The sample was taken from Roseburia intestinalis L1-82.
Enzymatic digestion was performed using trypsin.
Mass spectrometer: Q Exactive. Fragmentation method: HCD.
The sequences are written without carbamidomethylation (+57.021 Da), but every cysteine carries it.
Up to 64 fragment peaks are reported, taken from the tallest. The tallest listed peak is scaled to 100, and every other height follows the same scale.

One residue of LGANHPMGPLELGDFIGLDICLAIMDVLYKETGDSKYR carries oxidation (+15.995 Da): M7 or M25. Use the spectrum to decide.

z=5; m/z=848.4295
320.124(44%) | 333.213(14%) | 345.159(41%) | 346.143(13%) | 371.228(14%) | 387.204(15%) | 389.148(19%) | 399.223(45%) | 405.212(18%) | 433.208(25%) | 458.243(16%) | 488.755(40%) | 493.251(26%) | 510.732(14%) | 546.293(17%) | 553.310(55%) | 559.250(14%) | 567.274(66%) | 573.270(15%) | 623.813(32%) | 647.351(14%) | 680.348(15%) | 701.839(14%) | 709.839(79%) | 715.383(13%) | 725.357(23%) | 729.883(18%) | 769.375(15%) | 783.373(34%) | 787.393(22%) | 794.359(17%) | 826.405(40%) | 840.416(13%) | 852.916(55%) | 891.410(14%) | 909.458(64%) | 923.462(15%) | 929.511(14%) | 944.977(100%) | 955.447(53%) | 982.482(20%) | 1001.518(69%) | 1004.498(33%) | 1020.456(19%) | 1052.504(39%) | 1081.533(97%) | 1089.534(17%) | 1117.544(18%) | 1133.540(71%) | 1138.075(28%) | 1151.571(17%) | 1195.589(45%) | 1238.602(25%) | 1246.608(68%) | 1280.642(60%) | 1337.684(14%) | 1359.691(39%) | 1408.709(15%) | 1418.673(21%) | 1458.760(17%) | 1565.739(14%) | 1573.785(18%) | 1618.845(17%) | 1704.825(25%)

Site = M7; peptide = LGANHPM(+15.99)GPLELGDFIGLDICLAIMDVLYKETGDSKYR. On the basis of b14^2 at 709.839, y16^2 at 944.977 and y18^2 at 1081.533, the site that fits is M7, not M25.

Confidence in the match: confident
Fragment assignments:
320.124	int(GDF)
345.159	int(CLA)
346.143	int(MDV)
387.204	int(ICL)
389.148	int(DIC)
399.223	int(IGLD)
433.208	int(LGDF)
458.243	int(ICLA)
493.251	b5
553.310	y4
567.274	b11^2
623.813	b12^2
680.348	y11^2
709.839	b14^2
725.357	y6
729.883	y12^2
783.373	b15^2
787.393	y13^2
794.359	b8
826.405	y7
852.916	y14^2
891.410	b9
909.458	y15^2
944.977	y16^2
955.447	y8
982.482	b19^2
1001.518	y17^2
1004.498	b10
1081.533	y18^2
1133.540	b11
1138.075	y19^2
1195.589	y20^2
1280.642	y22^2
1359.691	y11
1418.673	b14
1458.760	y12
1565.739	b15
1573.785	y13
1704.825	y14